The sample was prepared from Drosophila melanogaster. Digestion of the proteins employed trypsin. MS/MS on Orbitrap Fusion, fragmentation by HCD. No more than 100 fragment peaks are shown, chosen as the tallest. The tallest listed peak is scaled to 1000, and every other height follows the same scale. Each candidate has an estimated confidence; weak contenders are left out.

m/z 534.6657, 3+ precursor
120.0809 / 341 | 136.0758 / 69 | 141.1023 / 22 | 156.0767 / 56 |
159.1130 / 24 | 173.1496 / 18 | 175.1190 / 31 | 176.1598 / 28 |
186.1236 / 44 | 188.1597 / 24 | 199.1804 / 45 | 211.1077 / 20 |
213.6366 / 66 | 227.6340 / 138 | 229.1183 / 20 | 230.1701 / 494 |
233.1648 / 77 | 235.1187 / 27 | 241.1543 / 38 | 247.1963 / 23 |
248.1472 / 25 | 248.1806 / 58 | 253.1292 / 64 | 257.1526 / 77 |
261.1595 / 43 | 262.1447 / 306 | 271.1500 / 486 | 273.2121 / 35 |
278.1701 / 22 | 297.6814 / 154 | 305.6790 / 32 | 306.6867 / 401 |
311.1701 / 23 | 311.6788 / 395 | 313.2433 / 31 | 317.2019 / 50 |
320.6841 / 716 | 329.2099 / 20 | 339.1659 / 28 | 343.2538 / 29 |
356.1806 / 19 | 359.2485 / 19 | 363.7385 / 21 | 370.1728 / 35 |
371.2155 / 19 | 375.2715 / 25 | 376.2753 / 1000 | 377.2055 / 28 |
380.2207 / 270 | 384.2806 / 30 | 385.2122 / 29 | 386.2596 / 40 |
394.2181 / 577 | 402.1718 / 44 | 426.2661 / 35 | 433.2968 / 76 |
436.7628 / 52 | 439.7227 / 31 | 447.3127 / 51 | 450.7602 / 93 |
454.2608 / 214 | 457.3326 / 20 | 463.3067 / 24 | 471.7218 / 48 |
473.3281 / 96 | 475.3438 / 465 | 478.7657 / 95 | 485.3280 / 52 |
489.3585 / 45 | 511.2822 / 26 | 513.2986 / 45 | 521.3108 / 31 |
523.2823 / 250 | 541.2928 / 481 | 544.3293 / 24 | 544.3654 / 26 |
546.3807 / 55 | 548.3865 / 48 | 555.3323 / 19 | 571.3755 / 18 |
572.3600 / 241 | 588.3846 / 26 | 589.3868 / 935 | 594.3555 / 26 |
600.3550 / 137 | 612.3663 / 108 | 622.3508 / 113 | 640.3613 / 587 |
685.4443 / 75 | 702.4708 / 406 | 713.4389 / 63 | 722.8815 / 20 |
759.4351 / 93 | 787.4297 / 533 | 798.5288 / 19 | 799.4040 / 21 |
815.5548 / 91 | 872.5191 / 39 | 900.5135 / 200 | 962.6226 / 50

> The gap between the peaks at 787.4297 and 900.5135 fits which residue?
The spacing of 113.0838 matches leucine or isoleucine (L/I), whose residue mass is 113.0841.

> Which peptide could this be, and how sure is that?
[TMT6plex]-SHSVFLINVK[TMT6plex] (confidence 99%)

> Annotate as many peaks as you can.
120.08  imm. F
227.63  b2++
230.17  intact tag
233.16  internal-FL-CO
261.16  internal-FL
262.14  b3-H2O++
271.15  b3++
311.68  b4-H2O++
317.20  b1+
320.68  b4++
359.25  y1-NH3+
376.28  y1+
385.21  b5-H2O++
394.22  b5++
426.27  a2+
450.76  b6++
454.26  b2+
457.33  y2-H2O+
475.34  y2+
513.30  a3+
523.28  b3-H2O+
541.29  b3+
571.38  y3-H2O+
572.36  y3-NH3+
589.39  y3+
612.37  a4+
622.35  b4-H2O+
640.36  b4+
685.44  y4-NH3+
702.47  y4+
759.44  a5+
787.43  b5+
798.53  y5-NH3+
815.55  y5+
872.52  a6+
900.51  b6+
962.62  y6+

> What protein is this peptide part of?
Kinesin heavy chain (Khc, P17210), residues 211 to 220 (shared; other genes: 1).